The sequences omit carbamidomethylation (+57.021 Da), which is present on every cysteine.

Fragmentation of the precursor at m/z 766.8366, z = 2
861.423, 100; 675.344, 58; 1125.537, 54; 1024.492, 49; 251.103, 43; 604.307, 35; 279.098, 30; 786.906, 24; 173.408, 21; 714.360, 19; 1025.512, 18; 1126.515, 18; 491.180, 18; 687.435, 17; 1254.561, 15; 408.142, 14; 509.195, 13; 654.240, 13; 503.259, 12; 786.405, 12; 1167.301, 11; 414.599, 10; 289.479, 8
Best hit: DYETYWATQAER - 99%
Mods: none | Formula: C68H93N17O24 | Theoretical neutral mass: 1531.6579 Da | Intensity explained: 70% | Measured neutral mass: 1531.659 Da | Peptide ends: one end was not made by the enzyme | Order taken from the database: D1-Y2, Q9-R12
Peak assignments:
a2: 251.103
b2: 279.098
b3: 408.142
b4-H2O: 491.180
y4: 503.259
y5: 604.307
b5-H2O: 654.240
y6: 675.344
y7: 861.423
y8: 1024.492
y9: 1125.537

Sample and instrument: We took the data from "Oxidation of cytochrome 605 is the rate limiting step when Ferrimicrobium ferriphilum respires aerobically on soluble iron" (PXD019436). Species sampled: Ferrimicrobium acidiphilum DSM 19497. Recorded for this sample: strain: DSM 19497; material: cells. Digest: trypsin. Recorded with HCD fragmentation (instrument: Orbitrap Fusion).